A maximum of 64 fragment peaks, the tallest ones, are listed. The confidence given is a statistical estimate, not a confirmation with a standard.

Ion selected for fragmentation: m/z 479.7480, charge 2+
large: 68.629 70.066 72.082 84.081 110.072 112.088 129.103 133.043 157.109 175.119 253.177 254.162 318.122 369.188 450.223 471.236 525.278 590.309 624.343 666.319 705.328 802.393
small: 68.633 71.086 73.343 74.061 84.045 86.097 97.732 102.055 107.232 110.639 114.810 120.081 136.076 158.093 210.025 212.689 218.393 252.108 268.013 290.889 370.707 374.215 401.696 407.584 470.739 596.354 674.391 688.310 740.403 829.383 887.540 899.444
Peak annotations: 175.119 -> y1 +R, 590.309 -> y5, 705.328 -> y6 +D, 802.393 -> y7 +P, 401.696 -> y7²⁺, 254.162 -> b2 +RP, 369.188 -> b3 +D, 525.278 -> b5 +GV, 624.343 -> b6 +V, 157.109 -> y1-H2O, 158.093 -> y1-NH3, 318.122 -> y2-NH3, 688.310 -> y6-NH3, 596.354 -> a6, 470.739 -> precursor-H2O²⁺, 471.236 -> precursor-NH3²⁺, 70.066 -> immonium P, 72.082 -> immonium V, 112.088 -> immonium R-NH3, 133.043 -> immonium C(cam)
Top candidate: RPDGVVC(cam)R [99%]
Modifications: carbamidomethylation on C7 | Chemical formula: C38H67N15O12S | Calculated mass: 957.4814 Da | Mass error: +0.0 ppm | Share of listed intensity explained: 55% | Bond coverage: 6 of 7 | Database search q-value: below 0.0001 | Neutral mass: 957.481 Da | Order taken from the database: G4-V5

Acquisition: The biological source of the sample is Arabidopsis thaliana. Protease for the digest: trypsin.